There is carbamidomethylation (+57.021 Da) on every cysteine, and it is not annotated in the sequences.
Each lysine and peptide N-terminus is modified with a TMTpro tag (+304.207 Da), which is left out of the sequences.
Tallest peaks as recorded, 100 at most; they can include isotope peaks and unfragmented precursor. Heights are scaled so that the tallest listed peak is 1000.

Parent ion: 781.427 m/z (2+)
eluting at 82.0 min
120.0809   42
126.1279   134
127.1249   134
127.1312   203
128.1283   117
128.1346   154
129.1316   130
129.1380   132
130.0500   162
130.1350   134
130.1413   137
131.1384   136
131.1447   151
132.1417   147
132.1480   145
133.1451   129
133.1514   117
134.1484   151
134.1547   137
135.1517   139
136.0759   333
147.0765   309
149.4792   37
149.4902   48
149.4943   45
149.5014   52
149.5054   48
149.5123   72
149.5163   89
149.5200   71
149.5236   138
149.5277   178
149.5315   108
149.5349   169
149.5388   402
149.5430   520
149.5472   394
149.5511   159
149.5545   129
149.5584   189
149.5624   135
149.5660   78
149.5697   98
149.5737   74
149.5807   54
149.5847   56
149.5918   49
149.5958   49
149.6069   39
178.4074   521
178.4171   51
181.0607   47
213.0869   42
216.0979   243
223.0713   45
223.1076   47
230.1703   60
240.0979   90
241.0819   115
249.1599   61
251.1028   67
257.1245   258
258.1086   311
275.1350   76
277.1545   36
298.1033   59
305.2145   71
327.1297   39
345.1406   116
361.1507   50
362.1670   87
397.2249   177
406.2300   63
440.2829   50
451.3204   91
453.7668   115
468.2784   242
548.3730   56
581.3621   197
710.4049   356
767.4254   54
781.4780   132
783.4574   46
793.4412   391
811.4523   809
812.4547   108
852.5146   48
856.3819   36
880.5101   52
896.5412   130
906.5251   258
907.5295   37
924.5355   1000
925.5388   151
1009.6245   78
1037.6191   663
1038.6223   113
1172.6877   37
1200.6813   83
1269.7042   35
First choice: YLETLLYSQQ
Estimated confidence: 99%
Alternative assignments: nothing close
Elemental formula: C66[13C]7H113N13[15N]2O22 | Theoretical neutral mass: 1560.8360 Da | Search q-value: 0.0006 | Protein match: Sorting nexin-1 (SNX1, Q13596) | Measured neutral mass: 1560.839 Da | Specificity: one end was not made by the enzyme
Marked peaks: reporter at 126.13, reporter at 127.12, reporter at 127.13, reporter at 128.13, reporter at 128.13, reporter at 129.13, reporter at 129.14, reporter at 130.14, reporter at 130.14, reporter at 131.14, reporter at 131.14, reporter at 132.14, reporter at 132.15, reporter at 133.15, reporter at 133.15, reporter at 134.15, reporter at 134.15, reporter at 135.15, imm Y at 136.08, y1 at 147.08, int(SQ) at 216.10, int(YS-CO) at 223.11, int(LY-CO) at 249.16, int(YS) at 251.10, y2-H2O at 257.12, y2-NH3 at 258.11, y2 at 275.14, int(LY) at 277.15, whole tag at 305.21, y3-NH3 at 345.14, y3 at 362.17, a1 at 440.28, b1 at 468.28, b2 at 581.36, b3 at 710.40, a4 at 783.46, b4-H2O at 793.44, b4 at 811.45, b4 isotope at 812.45, a5 at 896.54, b5-H2O at 906.53, b5-H2O isotope at 907.53, b5 at 924.54, b5 isotope at 925.54, a6 at 1009.62, b6 at 1037.62, b6 isotope at 1038.62, a7 at 1172.69, b7 at 1200.68, b8-H2O at 1269.70

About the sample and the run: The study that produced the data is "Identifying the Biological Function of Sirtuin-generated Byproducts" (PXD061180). Sample organism: Homo sapiens. Recorded for this sample: strain: HCT116; material: cell lysate; extract: soluble fraction after 48-58 °C heat gradient; multiplexed treatments: water control, O-acetyl-ADP-ribose, ADP-ribose, nicotinamide, NAD, AMP (1 mM each). Proteins were cut into peptides with trypsin. Setup: Orbitrap Fusion Lumos, HCD.